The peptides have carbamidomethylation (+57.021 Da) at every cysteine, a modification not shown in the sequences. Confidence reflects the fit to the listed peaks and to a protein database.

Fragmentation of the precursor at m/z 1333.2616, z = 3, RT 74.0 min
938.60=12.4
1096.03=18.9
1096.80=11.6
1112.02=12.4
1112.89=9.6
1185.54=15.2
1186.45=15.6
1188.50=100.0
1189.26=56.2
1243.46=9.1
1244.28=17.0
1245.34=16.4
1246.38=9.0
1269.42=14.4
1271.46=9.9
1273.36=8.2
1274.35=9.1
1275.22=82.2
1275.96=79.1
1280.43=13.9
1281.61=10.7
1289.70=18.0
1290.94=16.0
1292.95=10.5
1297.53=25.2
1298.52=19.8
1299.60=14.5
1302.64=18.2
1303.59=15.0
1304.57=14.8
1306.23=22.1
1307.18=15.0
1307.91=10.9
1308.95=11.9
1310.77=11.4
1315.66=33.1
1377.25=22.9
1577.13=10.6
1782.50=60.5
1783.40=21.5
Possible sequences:
1. SSPYPGQESLQQVIIFGDMGKDEMDGSNEYNNYQR at M+1, probability 0.50
2. something else, probability 0.50
Matched peaks:
ion	m/z
y19(2+)	1112.02
y20(2+) +F	1185.54
y31(3+)	1188.50
y33(3+) +PY	1275.22
b12	1302.64
b25(2+)	1377.25
y22-H2O(2+)	1289.70
b24-H2O(2+)	1310.77
b12 M+1	1303.59

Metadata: Protease used: trypsin. The method of fragmentation was CID. Low-resolution MS/MS; allow 0.5 m/z on fragment masses.